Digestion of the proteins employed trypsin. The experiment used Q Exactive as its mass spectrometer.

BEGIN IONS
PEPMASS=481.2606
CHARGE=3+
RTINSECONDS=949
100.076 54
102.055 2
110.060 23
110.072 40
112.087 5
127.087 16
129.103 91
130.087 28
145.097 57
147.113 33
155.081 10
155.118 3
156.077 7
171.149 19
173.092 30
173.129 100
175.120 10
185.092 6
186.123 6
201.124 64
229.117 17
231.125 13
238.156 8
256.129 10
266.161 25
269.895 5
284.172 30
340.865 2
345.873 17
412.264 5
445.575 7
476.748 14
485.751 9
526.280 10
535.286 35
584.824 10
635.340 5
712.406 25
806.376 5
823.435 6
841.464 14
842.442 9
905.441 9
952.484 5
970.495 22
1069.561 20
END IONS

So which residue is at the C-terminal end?
Lysine, i.e. K.

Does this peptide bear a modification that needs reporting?
No modification to report.

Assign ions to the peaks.
147.113 y1, 284.172 y2, 412.264 y3, 712.406 y6, 970.495 y8, 485.751 y8++, 1069.561 y9, 535.286 y9++, 584.824 y10++, 635.340 y11++, 173.092 b2, 129.103 y1-H2O, 130.087 y1-NH3, 266.161 y2-H2O, 823.435 y7-H2O, 952.484 y8-H2O, 476.748 y8-H2O++, 526.280 y9-H2O++, 155.081 b2-H2O, 256.129 b3-H2O, 145.097 a2, 173.129 int(TV-CO), 186.123 int(GK), 201.124 int(TV), 229.117 int(VE), 102.055 E immonium, 110.072 H immonium

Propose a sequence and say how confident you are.
ATTVVEEGKDKHK, secure, 99%

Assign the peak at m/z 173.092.
You are looking at b2 at m/z 173.092, which corresponds to the first 2 residues (AT), charge 1+.